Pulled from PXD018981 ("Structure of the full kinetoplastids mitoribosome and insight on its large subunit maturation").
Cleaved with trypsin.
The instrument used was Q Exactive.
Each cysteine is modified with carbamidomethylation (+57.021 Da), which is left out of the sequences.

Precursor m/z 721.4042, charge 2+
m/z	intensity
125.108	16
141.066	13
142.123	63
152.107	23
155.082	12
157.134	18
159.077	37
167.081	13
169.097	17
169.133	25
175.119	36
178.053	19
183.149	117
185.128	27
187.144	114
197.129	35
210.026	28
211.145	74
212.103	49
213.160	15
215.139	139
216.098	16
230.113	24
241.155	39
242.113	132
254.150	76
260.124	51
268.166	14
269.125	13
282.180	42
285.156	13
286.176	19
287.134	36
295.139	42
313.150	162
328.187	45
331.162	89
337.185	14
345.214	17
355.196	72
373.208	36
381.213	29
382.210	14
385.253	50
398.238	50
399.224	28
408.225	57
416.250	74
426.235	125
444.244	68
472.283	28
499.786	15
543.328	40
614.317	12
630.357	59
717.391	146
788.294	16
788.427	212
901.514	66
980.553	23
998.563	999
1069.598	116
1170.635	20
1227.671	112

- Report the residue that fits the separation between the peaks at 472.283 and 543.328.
  The spacing of 71.045 matches alanine (A), whose residue mass is 71.037.

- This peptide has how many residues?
  15 residues long.

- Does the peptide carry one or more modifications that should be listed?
  No modifications to list.

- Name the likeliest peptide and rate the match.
  * LTGTAPIASSASPLR - 99%

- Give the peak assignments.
  141.066 internal-TG-H2O; 157.134 internal-IA-CO; 159.077 internal-TG; 169.097 internal-AP; 175.119 y1; 183.149 internal-PI-CO; 185.128 internal-IA; 187.144 a2; 197.129 b2-H2O; 211.145 internal-PI; 212.103 internal-GTA-H2O; 215.139 b2; 230.113 internal-GTA; 242.113 internal-TGT-H2O; 254.150 b3-H2O; 260.124 internal-TGT; 282.180 internal-API; 331.162 internal-TGTA; 345.214 a4; 355.196 b4-H2O; 373.208 b4; 385.253 y3; 416.250 a5; 426.235 b5-H2O; 444.244 b5; 472.283 y4; 499.786 y10++; 543.328 y5; 630.357 y6; 717.391 y7; 788.427 y8; 901.514 y9; 980.553 y10-H2O; 998.563 y10; 1069.598 y11; 1227.671 y13

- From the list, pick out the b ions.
  b2, b4 and b5.

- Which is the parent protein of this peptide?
  Uncharacterized protein (LtaPh_2214500, A0A640KHV4, Leishmania tarentolae), residues 361 to 375.